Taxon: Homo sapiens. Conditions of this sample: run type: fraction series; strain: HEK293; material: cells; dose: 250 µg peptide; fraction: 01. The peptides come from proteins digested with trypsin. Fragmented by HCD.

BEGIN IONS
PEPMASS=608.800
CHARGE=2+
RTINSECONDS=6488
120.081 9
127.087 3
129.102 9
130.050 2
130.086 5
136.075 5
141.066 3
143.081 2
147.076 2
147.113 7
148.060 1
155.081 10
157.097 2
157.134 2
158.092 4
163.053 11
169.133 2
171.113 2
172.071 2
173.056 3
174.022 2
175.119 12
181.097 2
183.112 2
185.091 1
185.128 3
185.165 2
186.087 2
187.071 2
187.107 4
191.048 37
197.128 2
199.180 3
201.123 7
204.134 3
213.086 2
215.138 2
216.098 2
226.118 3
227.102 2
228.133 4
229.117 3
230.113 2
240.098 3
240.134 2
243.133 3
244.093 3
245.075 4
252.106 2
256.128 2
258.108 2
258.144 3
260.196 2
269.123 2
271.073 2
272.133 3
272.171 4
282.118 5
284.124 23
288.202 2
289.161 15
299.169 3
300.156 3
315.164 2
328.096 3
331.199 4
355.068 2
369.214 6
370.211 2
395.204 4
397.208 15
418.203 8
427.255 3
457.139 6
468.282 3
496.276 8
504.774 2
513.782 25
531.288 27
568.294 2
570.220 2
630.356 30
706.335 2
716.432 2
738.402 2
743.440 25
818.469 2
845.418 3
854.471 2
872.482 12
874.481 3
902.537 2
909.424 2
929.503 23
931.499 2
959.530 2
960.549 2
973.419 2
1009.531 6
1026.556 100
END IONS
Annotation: 175.12 = y1+; 289.16 = y2+; 418.20 = y3+; 531.29 = y4+; 630.36 = y5+; 743.44 = y6+; 872.48 = y7+; 929.50 = y8+; 1026.56 = y9+; 513.78 = y9++; 191.05 = b1+; 158.09 = y1-NH3+; 272.13 = y2-NH3+; 854.47 = y7-H2O+; 1009.53 = y9-NH3+; 504.77 = y9-H2O++; 163.05 = a1+; 127.09 = int PG-CO; 155.08 = int PG; 187.07 = int GE; 215.14 = int EL-CO; 216.10 = int EN-CO; 243.13 = int EL; 244.09 = int EN; 284.12 = int PGE; 300.16 = int GEL; 397.21 = int PGEL; 496.28 = int PGELV
Best candidate: (carb)-M(ox)PGELVLENR
P(correct): 0.99
Molecular formula: C50H85N15O18S
Theoretical neutral mass: 1215.5918 Da
Explained intensity: 67%
Bonds covered: 9 of 9